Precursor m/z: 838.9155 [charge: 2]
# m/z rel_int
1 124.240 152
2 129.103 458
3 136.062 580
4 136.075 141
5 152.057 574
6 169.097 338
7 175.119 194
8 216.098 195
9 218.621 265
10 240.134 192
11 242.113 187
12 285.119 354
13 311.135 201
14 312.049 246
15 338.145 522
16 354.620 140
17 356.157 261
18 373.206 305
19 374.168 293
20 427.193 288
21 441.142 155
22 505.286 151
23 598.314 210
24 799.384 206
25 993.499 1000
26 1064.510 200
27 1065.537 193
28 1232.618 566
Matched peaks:
- y3+ +PEK, 373.206
- y6+ +GPA, 598.314
- y8+ +SN, 799.384
- y10+ +PP, 993.499
- y11+ +A, 1064.510
- y13+ +PA, 1232.618
- b3+ +SGA, 216.098
- b5+ +SA, 374.168
- y1-H2O+, 129.103
- b4-H2O+, 285.119
- b5-H2O+, 356.157
- b6-H2O+, 427.193
- int AP, 169.097
- int AAP, 240.134
ID: SGASAAPAAPPSNGPAPEK (prob. 0.90)
Chemical formula: C71H113N21O26 | Intensity explained: 57% | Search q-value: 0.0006 | Precursor neutral mass: 1675.816 Da

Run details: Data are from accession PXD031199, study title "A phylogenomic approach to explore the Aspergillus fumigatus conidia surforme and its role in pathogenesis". Sample details: material: conidial surface peptides (trypsin shaving); medium: potato dextrose agar. Protein cleavage by trypsin. Mass spectrometer used: Q Exactive HF.